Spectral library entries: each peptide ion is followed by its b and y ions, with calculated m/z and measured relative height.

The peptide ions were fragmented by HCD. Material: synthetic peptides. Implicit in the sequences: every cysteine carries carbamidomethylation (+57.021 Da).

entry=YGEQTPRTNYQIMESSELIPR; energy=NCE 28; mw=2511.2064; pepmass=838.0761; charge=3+
MZ  Abund  annotation
175.12  0.22  y1
221.09  0.17  b2
272.17  0.56  y2
350.13  0.17  b3
498.34  0.17  y4
627.38  0.11  y5
669.81  0.39  b11++
714.41  0.33  y6
726.35  0.28  b12++
801.45  0.78  y7
930.49  0.78  y8
967.49  0.44  y16++
1018.02  0.28  y17++
1047.49  0.22  b9
1061.53  1.00  y9
1082.05  0.11  y18++
1174.61  0.50  y10
1210.55  0.22  b10
1338.61  0.28  b11
1451.69  0.11  b12

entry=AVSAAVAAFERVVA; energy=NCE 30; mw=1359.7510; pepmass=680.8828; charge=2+
MZ  Abund  annotation
171.11  0.35  b2
189.12  0.12  y2
258.14  0.22  b3
329.18  0.23  b4
400.22  0.52  b5
444.29  0.10  y4
481.28  0.05  y9++
499.29  0.13  b6
537.29  0.11  b11++
570.32  0.10  b7
573.34  0.11  y5
636.36  0.03  b13++
641.36  0.04  b8
645.36  0.04  y13++
720.40  0.35  y6
791.44  0.58  y7
862.48  1.00  y8
961.55  0.50  y9
1032.58  0.28  y10
1073.57  0.09  b11
1103.62  0.08  y11
1172.64  0.19  b12
1190.65  0.21  y12

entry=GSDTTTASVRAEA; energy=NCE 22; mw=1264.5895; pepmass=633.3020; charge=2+
MZ  Abund  annotation
145.06  0.04  b2
219.10  0.06  y2
260.09  0.09  b3
290.13  0.11  y3
361.14  0.42  b4
446.24  0.41  y4
453.24  0.03  y9++
462.18  0.28  b5
488.74  0.03  b10++
503.76  0.06  y10++
524.26  0.05  b11++
545.30  0.25  y5
561.28  0.07  y11++
563.23  0.17  b6
588.78  0.59  b12++
632.34  0.93  y6
634.27  0.23  b7
703.37  0.72  y7
721.30  0.08  b8
804.42  1.00  y8
820.37  0.06  b9
905.47  0.54  y9
976.47  0.13  b10
1006.52  0.12  y10
1047.51  0.10  b11
1121.54  0.04  y11

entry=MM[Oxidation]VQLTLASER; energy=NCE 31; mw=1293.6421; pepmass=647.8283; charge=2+
MZ  Abund  annotation
175.12  0.17  y1
279.08  0.89  b2
304.16  0.03  y2
378.15  0.27  b3
391.19  0.12  y3
462.23  0.21  y4
506.21  0.10  b4
575.31  0.22  y5
582.31  0.02  y10++
619.29  0.04  b5
676.36  0.64  y6
789.45  0.71  y7
833.43  0.01  b7
917.51  0.73  y8
1016.57  1.00  y9
1163.61  0.02  y10

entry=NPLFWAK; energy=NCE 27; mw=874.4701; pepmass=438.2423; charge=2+
MZ  Abund  annotation
147.11  0.30  y1
212.10  0.10  b2
218.15  0.29  y2
325.19  0.10  b3
332.69  0.01  y5++
381.22  0.89  y6++
404.23  0.32  y3
551.30  1.00  y4
664.38  0.38  y5
729.37  0.01  b6
761.43  0.15  y6

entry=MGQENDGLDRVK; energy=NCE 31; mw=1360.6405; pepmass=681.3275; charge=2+
MZ  Abund  annotation
147.11  0.22  y1
189.07  0.11  b2
317.13  0.39  b3
402.28  0.38  y3
446.17  0.22  b4
517.31  0.18  y4
523.27  0.10  y9++
558.74  0.13  b10++
587.30  0.28  y10++
608.27  0.09  b11++
615.81  0.93  y11++
675.24  0.19  b6
687.41  1.00  y6
802.44  0.34  y7
916.48  0.79  y8
1045.53  0.57  y9
1215.54  0.14  b11
1230.61  0.21  y11

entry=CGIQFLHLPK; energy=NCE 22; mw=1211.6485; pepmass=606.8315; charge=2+
MZ  Abund  annotation
147.11  0.07  y1
218.06  0.23  b2
244.17  1.00  y2
331.14  0.48  b3
357.25  0.35  y3
459.20  0.15  b4
494.31  0.21  y4
498.31  0.14  y8++
526.82  0.10  y9++
533.78  0.08  b9++
719.35  0.10  b6
754.46  0.34  y6
856.41  0.33  b7
882.52  0.65  y7
969.50  0.86  b8
995.60  0.10  y8

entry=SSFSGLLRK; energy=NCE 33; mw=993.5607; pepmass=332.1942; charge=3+
MZ  Abund  annotation
147.11  0.19  y1
175.07  0.13  b2
265.19  0.06  y4++
293.71  0.10  y5++
303.21  0.10  y2
322.14  0.01  b3
337.22  0.17  y6++
410.76  0.02  y7++
416.30  0.40  y3
529.38  0.15  y4
586.40  0.57  y5
673.44  1.00  y6

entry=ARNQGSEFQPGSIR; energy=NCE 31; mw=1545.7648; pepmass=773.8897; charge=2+
MZ  Abund  annotation
175.12  0.66  y1
228.15  0.22  b2
288.20  0.06  y2
342.19  0.13  b3
470.25  0.05  b4
527.27  0.05  b5
529.31  0.84  y5
657.37  0.21  y6
743.34  0.40  b7
804.44  0.56  y7
890.41  0.16  b8
933.48  0.12  y8
1018.47  1.00  b9
1020.51  0.12  y9
1077.53  0.41  y10
1205.59  0.15  y11
1259.58  0.07  b12
1319.63  0.36  y12
1372.66  0.19  b13